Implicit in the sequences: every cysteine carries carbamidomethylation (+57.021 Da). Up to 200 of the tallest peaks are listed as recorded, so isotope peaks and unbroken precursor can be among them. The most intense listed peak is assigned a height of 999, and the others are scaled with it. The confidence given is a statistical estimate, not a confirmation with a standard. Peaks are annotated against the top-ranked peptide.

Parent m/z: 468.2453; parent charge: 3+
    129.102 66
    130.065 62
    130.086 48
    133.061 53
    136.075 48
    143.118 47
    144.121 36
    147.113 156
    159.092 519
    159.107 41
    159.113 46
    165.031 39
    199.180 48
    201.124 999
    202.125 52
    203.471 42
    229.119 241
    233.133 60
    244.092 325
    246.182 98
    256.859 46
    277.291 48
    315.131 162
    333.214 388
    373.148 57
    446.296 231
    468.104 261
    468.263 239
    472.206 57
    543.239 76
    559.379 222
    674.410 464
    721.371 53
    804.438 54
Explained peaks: 147.113: y1 +K; 246.182: y2 +V; 333.214: y3 +S; 446.296: y4 +I; 559.379: y5 +L; 674.410: y6 +D; 229.119: b2 +DI; 472.206: b4 +DQ; 543.239: b5 +A; 129.102: y1-H2O; 130.086: y1-NH3; 201.124: a2; 244.092: internal DQ; 315.131: internal DQA; 373.148: internal AWD; 159.092: immonium W; 202.125: a2 iso1
Best candidate: DIDQAWDLISVK
Estimated probability: 0.99
Mods: none | Elemental formula: C63H99N15O21 | Error: +0.1 ppm | Intensity explained: 77% | Residues the ladder does not order: D1-I2, D3-Q4

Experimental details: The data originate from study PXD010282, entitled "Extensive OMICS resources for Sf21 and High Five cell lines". Organisms in this study: Spodoptera frugiperda and Trichoplusia ni. Proteolysis: trypsin. Peaks come from MaxQuant's processed lists, in which most multiply charged fragments are given as 1+.